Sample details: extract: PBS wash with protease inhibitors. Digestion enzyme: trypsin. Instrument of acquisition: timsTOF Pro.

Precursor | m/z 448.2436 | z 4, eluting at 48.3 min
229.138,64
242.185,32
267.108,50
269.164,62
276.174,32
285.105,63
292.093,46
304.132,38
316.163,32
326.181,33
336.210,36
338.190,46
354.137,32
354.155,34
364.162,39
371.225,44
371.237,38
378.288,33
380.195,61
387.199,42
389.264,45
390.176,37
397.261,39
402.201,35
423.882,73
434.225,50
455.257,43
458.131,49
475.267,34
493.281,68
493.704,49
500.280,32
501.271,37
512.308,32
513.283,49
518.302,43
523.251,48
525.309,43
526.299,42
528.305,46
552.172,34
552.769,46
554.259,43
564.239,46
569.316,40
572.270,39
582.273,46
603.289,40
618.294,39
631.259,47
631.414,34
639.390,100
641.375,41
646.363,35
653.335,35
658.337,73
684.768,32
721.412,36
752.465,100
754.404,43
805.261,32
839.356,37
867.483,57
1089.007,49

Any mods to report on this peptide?
No, none to report.

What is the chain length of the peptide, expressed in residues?
It has 14 residues.

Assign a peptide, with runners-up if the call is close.
FKLEQNYDLIEHLK
Confidence in the match: secure, 99%

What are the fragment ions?
| m/z | ion |
|---|---|
| 752.465 | y6 |
| 639.390 | y5 |
| 389.264 | b3 |
| 518.302 | b4 |
| 526.299 | y4 |
| 397.261 | y3 |
| 501.271 | b4-NH3 |
| 646.363 | b5 |
| 276.174 | b2 |

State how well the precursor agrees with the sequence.
Using the theoretical m/z of 448.2425, one obtains an error of +2.4 ppm.

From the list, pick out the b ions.
b2, b3, b4 and b5.